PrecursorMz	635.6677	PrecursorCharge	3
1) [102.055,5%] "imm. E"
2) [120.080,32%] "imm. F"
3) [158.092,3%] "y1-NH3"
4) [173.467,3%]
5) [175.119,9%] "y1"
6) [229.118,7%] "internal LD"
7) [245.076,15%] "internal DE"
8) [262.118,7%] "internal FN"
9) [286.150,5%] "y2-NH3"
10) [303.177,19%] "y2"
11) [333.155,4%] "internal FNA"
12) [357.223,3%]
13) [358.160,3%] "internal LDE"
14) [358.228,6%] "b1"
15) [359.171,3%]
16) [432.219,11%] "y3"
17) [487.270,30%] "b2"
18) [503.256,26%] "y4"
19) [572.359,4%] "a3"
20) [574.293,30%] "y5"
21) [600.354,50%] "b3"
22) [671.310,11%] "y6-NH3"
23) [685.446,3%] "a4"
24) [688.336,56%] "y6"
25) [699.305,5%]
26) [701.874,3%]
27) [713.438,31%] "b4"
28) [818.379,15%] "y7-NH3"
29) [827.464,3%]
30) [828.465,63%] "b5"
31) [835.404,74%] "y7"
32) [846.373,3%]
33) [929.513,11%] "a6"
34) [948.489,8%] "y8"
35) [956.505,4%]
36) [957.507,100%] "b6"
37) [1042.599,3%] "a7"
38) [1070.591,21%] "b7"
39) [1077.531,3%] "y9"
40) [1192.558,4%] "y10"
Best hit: [+229.1629]-QELLDEIFNAAEQR [99%]
Mass error: -1.6 ppm
Intensity explained: 96%
Backbone bonds with an ion: 13 of 13
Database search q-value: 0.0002
Organism: Chaetomium thermophilum
Precursor neutral mass: 1903.981 Da
Residues whose order the peaks leave open: none

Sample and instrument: Sample species: Thermochaetoides thermophila. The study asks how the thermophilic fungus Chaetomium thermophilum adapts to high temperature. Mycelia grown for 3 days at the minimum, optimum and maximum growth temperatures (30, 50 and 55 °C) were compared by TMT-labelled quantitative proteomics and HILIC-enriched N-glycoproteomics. Sample details: strain: CGMCC 3.17990; material: mycelium; medium: CCM medium; time: 3 days growth; temperature: 30, 50 and 55 °C mixed in one TMT set; fraction: 14. Peptides were produced with trypsin as the protease. MS instrument: Q Exactive Plus | fragmentation: HCD.